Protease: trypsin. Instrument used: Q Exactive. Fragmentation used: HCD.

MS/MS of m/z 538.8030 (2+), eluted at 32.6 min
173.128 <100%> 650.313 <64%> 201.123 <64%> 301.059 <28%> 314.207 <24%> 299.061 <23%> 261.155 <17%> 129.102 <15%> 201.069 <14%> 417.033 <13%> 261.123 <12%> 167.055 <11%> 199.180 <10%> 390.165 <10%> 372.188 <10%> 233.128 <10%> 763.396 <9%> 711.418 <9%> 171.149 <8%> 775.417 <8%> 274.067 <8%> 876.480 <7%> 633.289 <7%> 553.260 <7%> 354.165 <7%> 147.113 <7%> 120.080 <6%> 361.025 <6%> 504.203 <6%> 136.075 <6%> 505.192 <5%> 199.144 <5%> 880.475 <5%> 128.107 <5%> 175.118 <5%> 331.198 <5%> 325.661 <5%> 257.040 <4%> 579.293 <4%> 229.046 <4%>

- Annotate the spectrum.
  y1 +K 147.113
y2 +N 261.155
y4 +YE 553.260
y5 +P 650.313
y5(2+) 325.661
y6 +I 763.396
y7 +L 876.480
b2 +TV 201.123
b3 +L 314.207
y1-18 129.102
y3-18 372.188
y5-17 633.289
a2 173.128
int. PY-28 233.128
int. PY 261.123
int. PYE 390.165
immonium Y 136.075

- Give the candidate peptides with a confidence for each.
  TVLIPYENK (firm, 99%)

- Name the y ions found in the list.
  y1, y2, y4, y5, y6 and y7.